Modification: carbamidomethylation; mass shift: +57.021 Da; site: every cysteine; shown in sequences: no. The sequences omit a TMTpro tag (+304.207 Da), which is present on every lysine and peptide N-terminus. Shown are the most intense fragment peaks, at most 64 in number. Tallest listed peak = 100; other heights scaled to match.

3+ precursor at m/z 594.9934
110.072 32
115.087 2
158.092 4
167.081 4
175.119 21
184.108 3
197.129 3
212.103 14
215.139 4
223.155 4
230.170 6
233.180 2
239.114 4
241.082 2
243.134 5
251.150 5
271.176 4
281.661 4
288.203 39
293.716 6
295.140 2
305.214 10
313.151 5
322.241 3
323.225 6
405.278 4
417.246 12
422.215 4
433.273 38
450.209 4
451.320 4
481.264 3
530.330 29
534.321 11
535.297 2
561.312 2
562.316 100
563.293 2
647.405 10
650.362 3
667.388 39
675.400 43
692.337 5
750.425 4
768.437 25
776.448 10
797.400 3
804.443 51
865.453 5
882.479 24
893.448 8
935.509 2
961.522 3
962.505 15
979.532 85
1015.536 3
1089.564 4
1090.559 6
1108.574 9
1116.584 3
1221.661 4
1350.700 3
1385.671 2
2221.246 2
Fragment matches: y1 = 175.119; y2 = 288.203; y3 = 417.246; y4 = 530.330; y5 = 667.388; y6 = 768.437; y7 = 882.479; y8 = 979.532; y9 = 1108.574; y10 = 1221.661; y11 = 1350.700; b1 = 433.273; b2 = 562.316; b3 = 675.400; b4 = 804.443; b6 = 1015.536; b7 = 1116.584; y1-NH3 = 158.092; y2-NH3 = 271.176; y5-NH3 = 650.362; y6-H2O = 750.425; y7-NH3 = 865.453; y8-H2O = 961.522; y8-NH3 = 962.505; y8-H2O 2+ = 481.264; y9-H2O = 1090.559; a1 = 405.278; a2 = 534.321; a3 = 647.405; a4 = 776.448; int(PN-CO) = 184.108; int(PN) = 212.103; int(EL-CO) = 215.139; int(HL-CO) = 223.155; int(TH) = 239.114; int(EL) = 243.134; int(HL) = 251.150; int(PNT-H2O) = 295.140; int(PNT) = 313.151; int(PNTH) = 450.209; int(PNTHL) = 563.293; int(PNTHLE) = 692.337; imm(H) = 110.072; cleaved tag = 305.214
Proposed peptide: QELEPNTHLEIR (high)
Error: -0.7 ppm | Bond coverage: 11 of 11 | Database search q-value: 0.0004 | Organism: Python bivittatus | Observed mass: 1781.958 Da | Order not fixed by the main ion series: none

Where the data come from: Source species: Python bivittatus. The sample: material: heart ventricle tissue; mixed: pooled feeding timepoints (TMT multiplex). The protease here was trypsin. What were the spectra measured on? Q Exactive HF-X. Peaks come from MaxQuant's processed lists, in which most multiply charged fragments are given as 1+.